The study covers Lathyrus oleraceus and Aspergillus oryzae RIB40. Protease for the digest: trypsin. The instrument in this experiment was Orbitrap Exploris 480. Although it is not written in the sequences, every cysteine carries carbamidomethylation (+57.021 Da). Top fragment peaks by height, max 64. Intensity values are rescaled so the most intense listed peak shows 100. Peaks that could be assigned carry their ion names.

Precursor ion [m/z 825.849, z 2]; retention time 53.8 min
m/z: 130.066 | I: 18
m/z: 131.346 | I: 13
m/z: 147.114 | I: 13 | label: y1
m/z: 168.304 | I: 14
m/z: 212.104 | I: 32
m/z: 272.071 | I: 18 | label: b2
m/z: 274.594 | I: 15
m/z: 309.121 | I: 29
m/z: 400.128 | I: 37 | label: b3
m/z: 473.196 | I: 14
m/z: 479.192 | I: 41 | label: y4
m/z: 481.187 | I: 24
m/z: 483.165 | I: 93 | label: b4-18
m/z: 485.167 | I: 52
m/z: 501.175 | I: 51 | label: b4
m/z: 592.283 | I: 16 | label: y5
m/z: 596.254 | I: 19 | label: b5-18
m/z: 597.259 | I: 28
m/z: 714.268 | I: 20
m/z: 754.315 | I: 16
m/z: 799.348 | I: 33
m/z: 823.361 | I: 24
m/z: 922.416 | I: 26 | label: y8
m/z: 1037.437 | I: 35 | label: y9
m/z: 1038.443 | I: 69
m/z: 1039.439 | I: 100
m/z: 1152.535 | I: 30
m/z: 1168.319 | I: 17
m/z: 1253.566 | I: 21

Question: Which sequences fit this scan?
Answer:
#1 [Gln->pyro-Glu]-QCQTIDVACICGDK (99%)

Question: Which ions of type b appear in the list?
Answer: b2, b3 and b4.